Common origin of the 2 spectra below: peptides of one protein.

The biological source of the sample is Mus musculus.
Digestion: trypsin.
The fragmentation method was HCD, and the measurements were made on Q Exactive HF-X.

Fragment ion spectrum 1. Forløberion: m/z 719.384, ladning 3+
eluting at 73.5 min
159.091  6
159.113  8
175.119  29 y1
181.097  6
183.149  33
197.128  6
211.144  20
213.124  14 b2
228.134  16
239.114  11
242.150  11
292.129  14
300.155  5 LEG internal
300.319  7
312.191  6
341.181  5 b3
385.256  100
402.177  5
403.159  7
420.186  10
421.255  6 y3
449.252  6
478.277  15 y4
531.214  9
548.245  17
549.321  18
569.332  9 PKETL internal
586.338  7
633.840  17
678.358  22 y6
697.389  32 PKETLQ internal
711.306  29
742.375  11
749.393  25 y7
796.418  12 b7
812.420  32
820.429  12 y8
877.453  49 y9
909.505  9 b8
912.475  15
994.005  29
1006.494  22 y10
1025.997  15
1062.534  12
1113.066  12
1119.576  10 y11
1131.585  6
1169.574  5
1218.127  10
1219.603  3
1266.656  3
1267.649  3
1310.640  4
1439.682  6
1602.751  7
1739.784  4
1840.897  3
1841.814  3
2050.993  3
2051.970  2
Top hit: (+42.01)-AVQPKETLQLEGAAEAGFVR
ID confidence: near certain
Also possible: none in contention
Further peaks fit a co-eluting peptide: YQQQYLQPLPLTHYELVTDTFGHRAPDPLR, 5+, precursor 720.17. Ions: 292.129 (b2); 385.256 (y3); 420.186 (b3); 548.245 (b4); 711.306 (b5)

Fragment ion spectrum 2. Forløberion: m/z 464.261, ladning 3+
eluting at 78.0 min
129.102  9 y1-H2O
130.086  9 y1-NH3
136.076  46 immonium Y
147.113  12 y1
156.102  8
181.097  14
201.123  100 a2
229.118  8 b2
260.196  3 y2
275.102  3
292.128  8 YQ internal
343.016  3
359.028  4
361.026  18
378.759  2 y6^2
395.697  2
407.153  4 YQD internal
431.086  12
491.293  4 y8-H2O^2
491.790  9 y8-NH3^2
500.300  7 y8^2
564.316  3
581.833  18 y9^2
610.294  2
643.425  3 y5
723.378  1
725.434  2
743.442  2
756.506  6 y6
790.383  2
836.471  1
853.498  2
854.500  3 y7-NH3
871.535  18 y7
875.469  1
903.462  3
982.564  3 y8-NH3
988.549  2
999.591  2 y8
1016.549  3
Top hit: DIYQDLNRLLK
ID confidence: near certain
Also possible: none in contention

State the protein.
DNA mismatch repair protein Msh2 (Msh2, P43247).

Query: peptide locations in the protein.
AVQPKETLQLEGAAEAGFVR (2-21), DIYQDLNRLLK (236-246).

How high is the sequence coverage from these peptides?
In residues: 31 of 935, or 3%.